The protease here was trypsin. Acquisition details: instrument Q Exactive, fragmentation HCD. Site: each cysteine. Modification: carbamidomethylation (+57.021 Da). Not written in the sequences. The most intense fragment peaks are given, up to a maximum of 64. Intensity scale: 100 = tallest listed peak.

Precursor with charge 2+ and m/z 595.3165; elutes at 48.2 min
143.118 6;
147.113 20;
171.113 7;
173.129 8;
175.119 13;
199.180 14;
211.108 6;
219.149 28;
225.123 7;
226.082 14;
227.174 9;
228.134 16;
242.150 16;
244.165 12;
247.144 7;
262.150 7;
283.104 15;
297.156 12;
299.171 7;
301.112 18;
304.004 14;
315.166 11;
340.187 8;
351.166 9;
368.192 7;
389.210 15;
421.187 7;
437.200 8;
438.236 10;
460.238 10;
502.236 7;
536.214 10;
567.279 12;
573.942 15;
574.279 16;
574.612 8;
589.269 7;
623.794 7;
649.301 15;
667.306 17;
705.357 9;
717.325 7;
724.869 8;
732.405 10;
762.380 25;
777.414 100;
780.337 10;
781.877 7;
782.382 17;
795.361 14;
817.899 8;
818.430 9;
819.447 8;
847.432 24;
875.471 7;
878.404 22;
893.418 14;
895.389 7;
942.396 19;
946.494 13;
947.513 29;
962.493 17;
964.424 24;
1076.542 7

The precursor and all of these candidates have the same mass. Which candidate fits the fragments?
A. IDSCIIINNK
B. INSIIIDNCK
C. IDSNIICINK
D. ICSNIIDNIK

B: INSIIIDNCK.

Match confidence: 99%
Fragment annotation: y1 at 147.113, b2-NH3 at 211.108, b2 at 228.134, b3-H2O at 297.156, b3 at 315.166, y3 at 421.187, y7++ at 438.236, y4 at 536.214, y5 at 649.301, y6 at 762.380, y7 at 875.471, y8 at 962.493, y9 at 1076.542